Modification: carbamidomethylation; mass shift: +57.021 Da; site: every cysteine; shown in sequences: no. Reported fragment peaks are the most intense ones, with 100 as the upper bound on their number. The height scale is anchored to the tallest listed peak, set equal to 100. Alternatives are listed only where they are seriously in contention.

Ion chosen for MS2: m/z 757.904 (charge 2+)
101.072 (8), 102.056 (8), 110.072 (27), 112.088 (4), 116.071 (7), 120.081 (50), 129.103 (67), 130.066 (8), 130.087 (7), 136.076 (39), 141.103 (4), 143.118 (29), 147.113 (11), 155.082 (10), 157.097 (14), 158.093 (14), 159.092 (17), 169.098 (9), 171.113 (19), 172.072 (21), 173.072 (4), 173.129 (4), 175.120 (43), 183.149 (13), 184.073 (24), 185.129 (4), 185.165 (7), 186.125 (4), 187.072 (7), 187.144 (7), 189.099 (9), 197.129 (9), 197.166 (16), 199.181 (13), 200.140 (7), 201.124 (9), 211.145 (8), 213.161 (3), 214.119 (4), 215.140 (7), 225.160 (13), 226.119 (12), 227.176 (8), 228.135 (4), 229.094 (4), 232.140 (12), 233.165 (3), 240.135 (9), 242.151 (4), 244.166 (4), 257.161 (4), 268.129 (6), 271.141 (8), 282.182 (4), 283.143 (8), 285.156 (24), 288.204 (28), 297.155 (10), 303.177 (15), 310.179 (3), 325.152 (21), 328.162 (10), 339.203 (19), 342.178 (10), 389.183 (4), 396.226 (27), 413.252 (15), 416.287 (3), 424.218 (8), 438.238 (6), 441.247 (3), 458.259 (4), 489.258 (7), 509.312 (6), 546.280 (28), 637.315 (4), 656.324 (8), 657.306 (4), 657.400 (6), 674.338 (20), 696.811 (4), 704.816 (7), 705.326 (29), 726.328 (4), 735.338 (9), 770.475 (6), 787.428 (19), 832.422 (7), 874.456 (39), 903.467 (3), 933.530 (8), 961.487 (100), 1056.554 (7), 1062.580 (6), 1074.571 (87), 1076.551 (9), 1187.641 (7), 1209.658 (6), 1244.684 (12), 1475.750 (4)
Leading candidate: GVNGLLSSLQGWAGR - firm
Modifications: none
Calculated monoisotopic mass: 1513.8001 Da
Share of listed intensity explained: 52%
Cleavages seen: 13 of 14
Order not shown by the fragments: G1-V2
Fragment assignments: 961.487 = y9+; 1074.571 = y10+; 129.103 = a2+; 175.120 = y1+; 874.456 = y8+; 143.118 = int(GL-CO); 546.280 = y5+; 285.156 = int(NGL); 172.072 = int(NG); 674.338 = y6+; 171.113 = int(GL); 787.428 = y7+; 159.092 = immonium W; 303.177 = y3+; 413.252 = a5+; 157.097 = b2+; 158.093 = y1-NH3+; 199.181 = int(LL-CO); 1244.684 = y12+; 232.140 = y2+; 328.162 = b4+; 201.124 = int(LS); 227.176 = int(LL); 424.218 = b5-NH3+; 101.072 = immonium Q; 271.141 = b3+; 489.258 = y4+; 1056.554 = y10-H2O+; 112.088 = immonium R-NH3; 657.306 = y6-NH3+; 173.129 = int(LS-CO); 214.119 = int(VN); 242.151 = int(LQ); 186.125 = int(VN-CO); 441.247 = b5+

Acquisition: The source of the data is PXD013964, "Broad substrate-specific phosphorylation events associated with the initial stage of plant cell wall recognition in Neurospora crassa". organism=Neurospora crassa. Conditions of this sample: strain: FGSC 2489; genotype: wild type; medium: Vogel's salts, pre-grown on 2% sucrose; treatment: cellobiose; dose: 0.5%; time: 2 minute. Proteins were proteolysed with trypsin. The measurements were made on Q Exactive.